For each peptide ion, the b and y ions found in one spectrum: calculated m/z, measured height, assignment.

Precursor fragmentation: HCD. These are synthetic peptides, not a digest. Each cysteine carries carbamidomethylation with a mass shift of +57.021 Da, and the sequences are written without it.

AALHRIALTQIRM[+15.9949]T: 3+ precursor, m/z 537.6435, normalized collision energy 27
120.066 2 y1
143.081 16 b2
256.166 4 b3
267.101 2 y2
268.647 1 y4²⁺
275.166 8 b5²⁺
331.708 18 b6²⁺
332.676 2 y5²⁺
367.227 52 b7²⁺
383.200 9 y6²⁺
393.224 3 b4
423.202 10 y3
423.769 35 b8²⁺
439.742 2 y7²⁺
474.293 17 b9²⁺
536.286 18 y4
538.322 100 b10²⁺
549.326 4 b5
594.864 3 b11²⁺
609.853 12 y10²⁺
662.410 2 b6
664.345 14 y5
672.915 2 b12²⁺
678.382 40 y11²⁺
733.447 6 b7
734.924 29 y12²⁺
765.392 14 y6
770.443 5 y13²⁺
846.531 5 b8
878.476 6 y7
947.578 1 b9
949.514 3 y8

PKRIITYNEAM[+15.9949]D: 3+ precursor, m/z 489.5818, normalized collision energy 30
134.045 24 y1
226.155 2 b2
281.080 27 y2
304.716 9 b5²⁺
352.117 2 y3
355.240 6 b6²⁺
382.256 2 b3
436.771 7 b7²⁺
493.793 39 b8²⁺
495.340 2 b4
558.314 100 b9²⁺
593.833 77 b10²⁺
608.424 6 b5
667.350 5 b11²⁺
709.472 2 b6
872.535 4 b7
986.578 2 b8
1115.621 2 b9

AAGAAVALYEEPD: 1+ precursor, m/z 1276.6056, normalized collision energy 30
134.045 9 y1
200.103 15 b3
231.098 40 y2
271.140 44 b4
342.177 73 b5
441.246 100 b6
512.283 87 b7
625.367 54 b8
788.430 23 b9
917.473 11 b10

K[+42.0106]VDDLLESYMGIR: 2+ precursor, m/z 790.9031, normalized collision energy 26
175.119 4 y1
270.181 29 b2
345.224 16 y3
385.208 7 b3
476.265 6 y4
500.235 30 b4
613.319 15 b5
639.328 8 y5
726.360 31 y6
855.403 60 y7
968.487 70 y8
1081.571 21 y9
1196.598 22 y10
1311.625 100 y11
1410.693 5 y12

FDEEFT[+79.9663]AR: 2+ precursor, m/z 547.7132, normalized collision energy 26
175.119 17 y1
246.156 28 y2
263.103 100 b2
392.145 27 b3
427.170 11 y3
521.188 14 b4
574.238 34 y4
703.281 23 y5
832.324 57 y6
947.351 66 y7

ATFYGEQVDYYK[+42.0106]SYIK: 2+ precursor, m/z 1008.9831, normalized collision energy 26
147.113 10 y1
173.092 2 b2
260.197 9 y2
320.160 21 b3
423.260 11 y3
483.224 8 b4
510.292 42 y4
540.245 3 b5
669.288 14 b6
680.398 29 y5
797.346 12 b7
843.461 30 y6
849.406 27 y13²⁺
896.415 9 b8
922.941 20 y14²⁺
973.465 2 y15²⁺
1006.524 37 y7
1011.442 3 b9
1121.551 100 y8
1174.505 4 b10
1220.620 70 y9
1348.678 54 y10
1477.721 22 y11
1534.742 86 y12
1697.806 17 y13

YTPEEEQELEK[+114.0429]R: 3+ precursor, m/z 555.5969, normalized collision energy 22
265.118 19 b2
330.195 1 y4²⁺
417.257 2 y2
546.299 6 y3
659.383 4 y4
700.836 100 y10²⁺
751.360 3 y11²⁺
788.426 2 y5
1006.400 1 b8

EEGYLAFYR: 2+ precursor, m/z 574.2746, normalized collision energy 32
175.119 16 y1
259.092 10 b2
316.114 7 b3
335.190 1 y5²⁺
338.182 17 y2
479.177 1 b4
485.251 40 y3
556.288 100 y4
669.372 75 y5
832.435 8 y6
889.457 43 y7
1018.499 3 y8

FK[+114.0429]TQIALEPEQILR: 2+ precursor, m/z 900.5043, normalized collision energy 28
175.119 7 y1
288.203 5 y2
390.214 32 b2
401.287 2 y3
491.261 18 b3
529.346 5 y4
619.320 7 b4
732.404 23 b5
755.441 77 y6
803.441 15 b6
826.970 6 y13²⁺
884.484 41 y7
916.525 15 b7
997.568 41 y8
1045.568 21 b8
1068.605 100 y9
1181.689 35 y10
1309.747 29 y11
1410.795 85 y12

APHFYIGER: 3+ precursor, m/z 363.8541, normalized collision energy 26
175.119 16 y1
181.095 2 y3²⁺
237.637 1 y4²⁺
304.162 5 y2
306.156 5 b3
361.183 100 y3
453.224 9 b4
461.233 16 y7²⁺
474.267 19 y4
509.759 11 y8²⁺
616.288 20 b5
637.330 10 y5
784.399 19 y6
786.393 1 b7
921.458 1 y7

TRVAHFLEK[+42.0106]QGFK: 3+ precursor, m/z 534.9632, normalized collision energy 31
147.113 15 y1
258.156 2 b2
283.164 60 b5²⁺
294.181 5 y2
351.203 13 y3
356.698 52 b6²⁺
413.240 14 b7²⁺
428.262 22 b4
446.250 4 y7²⁺
477.761 13 b8²⁺
479.261 9 y4
519.785 7 y8²⁺
562.814 15 b9²⁺
565.320 100 b5
588.314 4 y9²⁺
626.844 11 b10²⁺
649.367 26 y5
655.354 23 b11²⁺
712.389 15 b6
728.888 5 b12²⁺
778.409 60 y6
825.473 6 b7
891.493 56 y7
954.516 8 b8
1038.562 21 y8
1124.621 4 b9

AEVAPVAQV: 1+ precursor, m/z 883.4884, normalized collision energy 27
201.087 3 b2
246.145 4 y2
300.155 13 b3
317.182 7 y3
371.193 13 b4
468.245 10 b5
513.303 100 y5
567.314 18 b6
584.340 18 y6
638.351 19 b7
683.409 2 y7
766.409 13 b8

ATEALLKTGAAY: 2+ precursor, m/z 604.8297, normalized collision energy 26
173.092 29 b2
182.081 59 y1
253.118 29 y2
302.135 26 b3
324.155 2 y3
373.172 43 b4
381.177 1 y4
418.747 2 y8²⁺
478.774 2 b10²⁺
482.225 12 y5
486.256 32 b5
514.293 3 b11²⁺
518.787 4 y10²⁺
569.311 3 y11²⁺
599.340 18 b6
610.320 69 y6
723.404 100 y7
727.435 3 b7
828.483 5 b8
836.488 60 y8
885.504 5 b9
907.525 44 y9
956.541 25 b10
1027.578 24 b11
1036.567 28 y10